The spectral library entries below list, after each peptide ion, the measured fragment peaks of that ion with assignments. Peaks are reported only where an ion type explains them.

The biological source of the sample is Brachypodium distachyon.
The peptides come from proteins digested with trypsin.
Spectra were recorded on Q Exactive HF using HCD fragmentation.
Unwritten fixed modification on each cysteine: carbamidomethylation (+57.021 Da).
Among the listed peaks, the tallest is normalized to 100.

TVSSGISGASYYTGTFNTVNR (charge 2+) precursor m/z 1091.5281
120.081  10.7 = F immonium | 136.076  12.8 = Y immonium | 173.129  59.3 = a2
175.119  49.6 = y1 | 201.123  56.7 = b2 | 214.082  11.7 = int(SSG-H2O)
216.098  13.5 = int(NT) | 232.093  17.8 = int(SSG) | 240.135  17.2 = int(SGI-H2O)
258.145  20.9 = int(SGI) | 270.145  13.9 = b3-H2O | 288.155  14.5 = b3
289.162  40.1 = y2 | 345.176  25.7 = int(SSGI) | 388.230  22.8 = y3
414.198  61.0 = b5-H2O | 432.208  33.5 = b5 | 489.277  18.6 = y4
517.297  16.0 = a6 | 527.283  31.8 = b6-H2O | 545.291  14.8 = b6
603.316  27.2 = y5 | 632.332  11.1 = b7 | 742.362  12.8 = b9-H2O
750.387  24.4 = y6 | 851.427  29.3 = y7 | 908.458  69.6 = y8
1009.508  94.5 = y9 | 1172.575  92.4 = y10 | 1335.625  41.6 = y11
1422.664  100.0 = y12 | 1493.682  26.0 = y13 | 1550.722  78.0 = y14
1637.759  97.7 = y15
Chance of being right: 0.98

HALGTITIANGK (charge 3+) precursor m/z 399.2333
110.072  35.4 = H immonium | 129.102  100.0 = y1-H2O | 130.086  28.6 = y1-NH3
147.113  39.9 = y1 | 181.109  10.1 = a2 | 186.124  16.0 = y2-H2O
204.134  74.7 = y2 | 209.103  36.0 = b2 | 301.152  9.0 = y3-NH3
304.177  9.0 = b3-H2O | 318.178  18.6 = y3 | 322.187  7.3 = b3
372.188  12.5 = y4-NH3 | 379.209  7.7 = b4 | 389.214  51.7 = y4
462.246  32.4 = b5-H2O | 480.257  26.1 = b5 | 502.299  21.4 = y5
575.330  6.3 = b6-H2O | 593.342  7.1 = b6 | 603.347  26.1 = y6
Chance of being right: 0.99

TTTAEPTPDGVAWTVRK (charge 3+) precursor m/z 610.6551
129.102  100.0 = y1-H2O | 130.086  84.5 = y1-NH3 | 145.097  30.8 = int(TA-CO)
147.113  36.5 = y1 | 155.081  10.2 = int(TA-H2O) | 157.097  33.4 = int(GV)
159.092  11.3 = W immonium | 171.113  48.3 = int(VA) | 173.092  61.8 = int(TA)
173.129  19.7 = int(TV-CO) | 175.106  53.1 = a2 | 181.097  11.3 = int(PT-H2O)
185.092  54.0 = b2-H2O | 199.108  45.6 = int(PT) | 201.087  11.4 = int(AE)
201.123  22.6 = int(TV) | 203.103  43.0 = b2 | 213.087  31.1 = int(PD)
270.109  17.6 = int(PDG) | 284.123  13.7 = int(TAE-H2O) | 286.140  41.0 = b3-H2O
302.135  22.2 = int(TAE) | 303.213  10.3 = y2 | 357.175  18.5 = b4-H2O
369.177  12.8 = int(PDGV) | 458.770  12.2 = y8++ | 468.207  17.2 = int(PTPDG)
503.334  26.7 = y4 | 564.812  80.6 = y10++ | 615.331  15.7 = y11++
663.862  41.3 = y12++ | 664.364  41.6 = y12++ M+1 | 689.412  38.2 = y5
719.381  21.1 = y13-H2O++ | 760.445  52.0 = y6 | 916.534  21.7 = y8
1128.616  59.2 = y10 | 1326.708  12.4 = y12
Chance of being right: 0.99

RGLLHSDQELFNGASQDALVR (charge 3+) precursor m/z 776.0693
110.071  21.4 = H immonium | 120.081  37.0 = F immonium | 175.119  36.3 = y1
390.211  18.3 = b7++ | 440.297  23.0 = b4 | 454.239  17.1 = b8++
458.308  26.3 = y4 | 510.250  10.3 = b9-NH3++ | 518.762  100.0 = b9++
566.795  15.4 = b10-NH3++ | 573.335  17.3 = y5 | 575.299  47.1 = b10++
577.354  24.4 = b5 | 701.393  12.6 = y6 | 734.368  20.1 = b13++
779.411  22.5 = b7 | 788.424  55.0 = y7 | 859.452  17.0 = y8
907.458  10.2 = b8 | 916.480  53.8 = y9 | 1013.494  12.3 = y10-NH3
1030.526  59.2 = y10 | 1036.517  31.5 = b9 | 1149.590  18.6 = b10
1160.568  12.3 = y11-NH3 | 1177.598  45.8 = y11
Chance of being right: 0.99

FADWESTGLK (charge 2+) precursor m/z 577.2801
120.081  100.0 = F immonium | 129.102  9.4 = y1-H2O | 130.087  4.1 = y1-NH3
147.113  7.7 = y1 | 159.091  6.9 = W immonium | 171.113  2.0 = int(GL)
187.071  1.5 = int(AD) | 191.118  36.9 = a2 | 217.082  1.3 = int(ES)
219.113  16.4 = b2 | 260.197  1.5 = y2 | 274.117  3.7 = int(DW-CO)
302.114  3.3 = int(DW) | 317.218  5.7 = y3 | 334.139  8.3 = b3
431.156  1.8 = int(DWE) | 505.298  10.5 = y5 | 616.325  2.1 = y6-H2O
634.340  10.7 = y6 | 820.418  9.8 = y7 | 917.439  1.6 = y8-H2O
935.447  20.7 = y8 | 1006.486  8.7 = y9
Chance of being right: 0.99

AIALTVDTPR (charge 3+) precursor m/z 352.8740
112.087  10.1 = R-NH3 immonium | 157.134  89.9 = a2 | 175.119  71.6 = y1
185.129  27.3 = b2 | 238.156  9.6 = b3-H2O | 255.146  19.5 = y2-NH3
256.166  100.0 = b3 | 272.172  80.3 = y2 | 373.218  22.7 = y3
470.234  10.9 = y4-H2O | 488.247  33.9 = y4
Chance of being right: 0.99